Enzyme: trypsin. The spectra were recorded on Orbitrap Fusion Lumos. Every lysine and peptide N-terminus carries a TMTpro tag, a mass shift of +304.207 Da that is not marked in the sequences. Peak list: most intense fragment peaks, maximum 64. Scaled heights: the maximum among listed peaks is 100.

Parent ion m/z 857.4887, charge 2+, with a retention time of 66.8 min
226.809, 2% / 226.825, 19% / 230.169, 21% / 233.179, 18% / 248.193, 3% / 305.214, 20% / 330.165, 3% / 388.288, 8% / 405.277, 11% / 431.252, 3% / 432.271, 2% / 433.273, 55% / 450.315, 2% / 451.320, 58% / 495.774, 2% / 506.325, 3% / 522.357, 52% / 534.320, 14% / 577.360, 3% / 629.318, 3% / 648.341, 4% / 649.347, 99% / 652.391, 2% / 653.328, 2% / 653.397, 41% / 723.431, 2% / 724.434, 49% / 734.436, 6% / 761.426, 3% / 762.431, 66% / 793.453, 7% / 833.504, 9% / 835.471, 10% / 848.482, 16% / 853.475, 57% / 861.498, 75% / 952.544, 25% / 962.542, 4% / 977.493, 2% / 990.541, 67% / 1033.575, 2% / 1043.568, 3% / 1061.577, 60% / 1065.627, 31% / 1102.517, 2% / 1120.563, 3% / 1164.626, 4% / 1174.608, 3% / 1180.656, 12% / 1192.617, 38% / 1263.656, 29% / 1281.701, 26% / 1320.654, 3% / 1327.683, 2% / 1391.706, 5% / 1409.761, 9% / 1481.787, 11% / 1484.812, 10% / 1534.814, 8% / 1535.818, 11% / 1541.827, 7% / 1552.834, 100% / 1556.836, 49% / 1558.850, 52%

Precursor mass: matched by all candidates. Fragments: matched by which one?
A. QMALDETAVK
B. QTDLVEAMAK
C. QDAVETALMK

QTDLVEAMAK, labeled B. Matching b and y ions: 4 for A, 18 for B and 4 for C.

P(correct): 99%
Labelled peaks: 649.347 (b3) | 861.498 (b5) | 990.541 (b6) | 762.431 (b4) | 1061.577 (b7) | 451.320 (y1) | 853.475 (y5) | 433.273 (b1) | 522.357 (y2) | 724.434 (y4) | 653.397 (y3) | 1192.617 (b8) | 1065.627 (y7) | 1263.656 (b9) | 1281.701 (y9) | 952.544 (y6) | 305.214 (intact tag) | 848.482 (precursor-H2O++) | 534.320 (b2) | 1180.656 (y8) | 405.277 (a1) | 835.471 (y5-H2O) | 833.504 (a5) | 734.436 (a4) | 962.542 (a6) | 1164.626 (a8) | 1174.608 (b8-H2O) | 330.165 (int(TDL)) | 506.325 (a2) | 1043.568 (b7-H2O)